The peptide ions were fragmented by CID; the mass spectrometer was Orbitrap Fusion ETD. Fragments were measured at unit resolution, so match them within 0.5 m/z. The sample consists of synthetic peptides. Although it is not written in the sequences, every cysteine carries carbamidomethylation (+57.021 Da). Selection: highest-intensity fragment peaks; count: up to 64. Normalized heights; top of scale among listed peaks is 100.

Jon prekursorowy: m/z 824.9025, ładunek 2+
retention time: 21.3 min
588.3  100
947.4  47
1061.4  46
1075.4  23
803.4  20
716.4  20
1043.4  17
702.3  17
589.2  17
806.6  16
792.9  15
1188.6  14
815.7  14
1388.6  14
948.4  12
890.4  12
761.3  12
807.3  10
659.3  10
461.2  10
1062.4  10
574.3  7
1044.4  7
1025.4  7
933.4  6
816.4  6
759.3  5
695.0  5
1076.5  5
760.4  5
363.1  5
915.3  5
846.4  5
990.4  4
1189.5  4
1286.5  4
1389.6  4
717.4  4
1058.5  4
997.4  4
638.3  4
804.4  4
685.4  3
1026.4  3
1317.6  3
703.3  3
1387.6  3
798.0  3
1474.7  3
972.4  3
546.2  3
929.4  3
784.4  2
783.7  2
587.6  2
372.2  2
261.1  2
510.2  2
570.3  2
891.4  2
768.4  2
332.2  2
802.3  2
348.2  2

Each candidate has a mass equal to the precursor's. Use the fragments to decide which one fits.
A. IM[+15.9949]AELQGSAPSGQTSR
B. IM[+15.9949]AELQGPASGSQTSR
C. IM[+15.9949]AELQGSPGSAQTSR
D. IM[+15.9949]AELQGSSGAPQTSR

The answer is D.

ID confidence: 99%
Labelled peaks: {"363.1": "y3+ +TSR", "588.3": "y5+ +PQ", "659.3": "y6+ +A", "716.4": "y7+ +G", "803.4": "y8+ +S", "890.4": "y9+ +S", "947.4": "y10+ +G", "1075.4": "y11+ +Q", "1188.6": "y12+ +L", "1317.6": "y13+ +E", "1388.6": "y14+ +A", "695.0": "y14++", "261.1": "b2+ +IM[+15.9949]", "461.2": "b4+ +AE", "574.3": "b5+ +L", "702.3": "b6+ +Q", "759.3": "b7+ +G", "846.4": "b8+ +S", "933.4": "b9+ +S", "990.4": "b10+ +G", "1061.4": "b11+ +A", "1286.5": "b13+ +PQ", "1387.6": "b14+ +T", "1474.7": "b15+ +S", "570.3": "y5-H2O+", "929.4": "y10-H2O+", "1058.5": "y11-NH3+", "685.4": "b6-NH3+", "915.3": "b9-H2O+", "972.4": "b10-H2O+", "1043.4": "b11-H2O+", "546.2": "a5+", "815.7": "parent-H2O++", "589.2": "y5+ isotope", "703.3": "b6+ isotope", "717.4": "y7+ isotope", "804.4": "y8+ isotope", "891.4": "y9+ isotope", "948.4": "y10+ isotope", "1062.4": "b11+ isotope", "1076.5": "y11+ isotope", "1189.5": "y12+ isotope", "1389.6": "y14+ isotope"}